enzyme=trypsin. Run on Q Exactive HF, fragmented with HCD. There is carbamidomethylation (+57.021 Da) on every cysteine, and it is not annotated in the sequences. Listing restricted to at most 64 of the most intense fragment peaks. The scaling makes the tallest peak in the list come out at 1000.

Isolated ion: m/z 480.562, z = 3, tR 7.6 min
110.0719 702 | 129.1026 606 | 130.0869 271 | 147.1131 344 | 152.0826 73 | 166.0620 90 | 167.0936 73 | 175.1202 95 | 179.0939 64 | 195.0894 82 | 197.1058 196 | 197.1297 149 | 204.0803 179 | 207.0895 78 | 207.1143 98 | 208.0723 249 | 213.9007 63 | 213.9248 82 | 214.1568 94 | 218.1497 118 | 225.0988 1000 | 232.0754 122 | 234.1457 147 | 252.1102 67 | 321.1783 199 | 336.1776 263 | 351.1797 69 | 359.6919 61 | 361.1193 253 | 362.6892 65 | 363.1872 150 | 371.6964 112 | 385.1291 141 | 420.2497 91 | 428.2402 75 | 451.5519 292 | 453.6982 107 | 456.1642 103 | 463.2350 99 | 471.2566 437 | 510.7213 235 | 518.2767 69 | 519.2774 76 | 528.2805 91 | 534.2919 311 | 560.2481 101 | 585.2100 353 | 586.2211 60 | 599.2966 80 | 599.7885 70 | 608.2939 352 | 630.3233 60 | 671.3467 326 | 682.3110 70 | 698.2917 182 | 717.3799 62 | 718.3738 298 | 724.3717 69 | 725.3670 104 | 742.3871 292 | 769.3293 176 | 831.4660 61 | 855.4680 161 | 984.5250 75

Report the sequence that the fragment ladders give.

The 3+ precursor ion, m/z 480.562, has neutral mass 1438.664 Da.

y fragments, read from the C-terminus, starting with one water and one proton (19.018):
y1 147.1131: +128.0953 = K
y2 234.1457: +87.0326 = S
y3 321.1783: +87.0326 = S
y4 420.2497: +99.0714 = V
y5 534.2919: +114.0422 = N
y6 671.3467: +137.0548 = H
y7 742.3871: +71.0404 = A
y8 855.4680: +113.0809 = L/I
y9 984.5250: +129.0570 = E
Beyond the last y ion, up to the whole peptide (MH+): 455.15 = a gap of unknown composition

Reading the b ions from the N-terminus, with a proton (1.007) as the start:
b2 225.0988: +224.0915 = a gap (could be H + S, in either order)
b3 385.1291: +160.0303 = C(+57.02)
b4 456.1642: +71.0351 = A
b5 585.2100: +129.0458 = E
b6 698.2917: +113.0817 = L/I
b7 769.3293: +71.0376 = A

These singly charged ions give only part of the sequence: (224.0915 Da)CAELAHNVSSK. Mass does not tell L from I, so L stands for either.

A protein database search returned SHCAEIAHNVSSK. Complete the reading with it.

SH weighs 224.091, for the gap of 224.0915.
Total: 1438.662 Da calculated, 1438.664 Da from the precursor.

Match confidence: 99%
Ions assigned: 225.10 is b2+ | 110.07 is imm. H | 129.10 is y1-H2O+ | 585.21 is b5+ | 608.29 is y11++ | 147.11 is y1+ | 671.35 is y6+ | 534.29 is y5+ | 451.55 is y12+++ | 742.39 is y7+ | 130.09 is y1-NH3+ | 336.18 is y6++ | 361.12 is internal-CAE | 510.72 is b9++ | 321.18 is y3+ | 197.11 is a2+ | 698.29 is b6+ | 204.08 is internal-CA-CO | 769.33 is b7+ | 855.47 is y8+ | 363.19 is y7-NH3++ | 234.15 is y2+ | 385.13 is b3+ | 232.08 is internal-CA | 371.70 is y7++ | 453.70 is b8++ | 725.37 is y7-NH3+ | 456.16 is b4+ | 560.25 is b10++ | 528.28 is y10++ | 420.25 is y4+ | 599.30 is y11-H2O++ | 207.09 is b2-H2O+ | 519.28 is y10-H2O++ | 428.24 is y8++ | 984.53 is y9+ | 599.79 is y11-NH3++ | 724.37 is y7-H2O+ | 351.18 is internal-HNV | 252.11 is internal-HN | 362.69 is y7-H2O++